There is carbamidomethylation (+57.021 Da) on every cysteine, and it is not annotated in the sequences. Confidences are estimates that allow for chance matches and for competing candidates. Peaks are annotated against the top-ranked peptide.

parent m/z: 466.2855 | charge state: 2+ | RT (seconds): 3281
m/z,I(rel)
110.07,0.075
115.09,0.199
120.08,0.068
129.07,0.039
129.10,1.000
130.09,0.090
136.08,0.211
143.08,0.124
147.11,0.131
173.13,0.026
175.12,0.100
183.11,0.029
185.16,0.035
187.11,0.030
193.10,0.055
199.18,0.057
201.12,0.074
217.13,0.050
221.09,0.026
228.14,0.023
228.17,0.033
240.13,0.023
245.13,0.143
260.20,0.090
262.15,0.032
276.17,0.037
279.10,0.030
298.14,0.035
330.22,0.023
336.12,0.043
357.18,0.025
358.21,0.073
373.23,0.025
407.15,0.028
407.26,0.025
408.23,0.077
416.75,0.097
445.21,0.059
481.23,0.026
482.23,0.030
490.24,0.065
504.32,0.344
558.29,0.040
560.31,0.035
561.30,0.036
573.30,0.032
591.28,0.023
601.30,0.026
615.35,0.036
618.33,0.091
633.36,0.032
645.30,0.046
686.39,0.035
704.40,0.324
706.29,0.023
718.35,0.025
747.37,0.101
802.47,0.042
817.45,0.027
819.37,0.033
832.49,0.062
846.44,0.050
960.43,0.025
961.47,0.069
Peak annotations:
120.08	F immonium
129.10	y1-H2O
130.09	y1-NH3
147.11	y1
228.17	b2
260.20	y2
298.14	int AEP
358.21	int PFI
407.26	y3
408.23	y7-NH3++
416.75	y7++
445.21	int AEPF
504.32	y4
615.35	y5-H2O
633.36	y5
686.39	y6-H2O
704.40	y6
832.49	y7
Best hit: VKAEPFIK, probability 99%
Formula: C45H74N10O11; Calculated mass: 930.5539 Da; Matched intensity: 52%; Backbone bonds with an ion: 7 of 7; From protein: Eukaryotic translation initiation factor 5 (Eif5, P59325); Position in protein: 371-378; Precursor neutral mass: 930.556 Da

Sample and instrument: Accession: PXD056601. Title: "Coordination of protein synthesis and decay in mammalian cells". Species sampled: Mus musculus. Protein cleavage by trypsin. The mass spectrometer used was Orbitrap Exploris 480, with HCD as the fragmentation method.